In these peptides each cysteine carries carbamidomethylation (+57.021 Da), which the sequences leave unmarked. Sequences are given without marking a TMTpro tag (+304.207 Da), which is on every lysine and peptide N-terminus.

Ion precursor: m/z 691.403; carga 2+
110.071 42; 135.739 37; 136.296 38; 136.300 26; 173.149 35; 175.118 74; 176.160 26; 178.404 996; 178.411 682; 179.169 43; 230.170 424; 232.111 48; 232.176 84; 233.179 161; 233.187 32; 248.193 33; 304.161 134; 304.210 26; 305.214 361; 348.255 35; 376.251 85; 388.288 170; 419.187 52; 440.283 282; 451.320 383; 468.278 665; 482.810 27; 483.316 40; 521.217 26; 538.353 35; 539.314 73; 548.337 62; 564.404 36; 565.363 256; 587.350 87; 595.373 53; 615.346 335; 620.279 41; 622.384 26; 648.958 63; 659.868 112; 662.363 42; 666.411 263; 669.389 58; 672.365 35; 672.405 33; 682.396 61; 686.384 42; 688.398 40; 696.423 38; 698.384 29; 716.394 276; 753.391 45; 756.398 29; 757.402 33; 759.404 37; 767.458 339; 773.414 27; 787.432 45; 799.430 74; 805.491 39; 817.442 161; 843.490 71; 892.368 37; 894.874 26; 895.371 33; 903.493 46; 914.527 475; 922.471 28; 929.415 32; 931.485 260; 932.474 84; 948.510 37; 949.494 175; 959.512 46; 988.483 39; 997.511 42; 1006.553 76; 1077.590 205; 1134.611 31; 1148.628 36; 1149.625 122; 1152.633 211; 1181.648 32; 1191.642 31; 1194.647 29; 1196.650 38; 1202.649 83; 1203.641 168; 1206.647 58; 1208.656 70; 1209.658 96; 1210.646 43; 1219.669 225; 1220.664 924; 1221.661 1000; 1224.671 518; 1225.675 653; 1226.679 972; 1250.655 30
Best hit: AYFTGSK
Reliability: moderate
Next best: none
Neutral mass: 1380.791 Da
Peak identities: 305.214 [cleaved tag] | 348.255 [a1] | 376.251 [b1] | 451.320 [y1] | 538.353 [y2] | 539.314 [b2] | 595.373 [y3] | 682.396 [p-H2O++] | 686.384 [b3] | 696.423 [y4] | 787.432 [b4] | 843.490 [y5] | 903.493 [a6] | 931.485 [b6] | 1006.553 [y6]

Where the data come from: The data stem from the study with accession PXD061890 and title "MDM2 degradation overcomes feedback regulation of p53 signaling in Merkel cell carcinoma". Species sampled: Homo sapiens. The digestion used trypsin. Spectra from Orbitrap Fusion Lumos, fragmentation method HCD.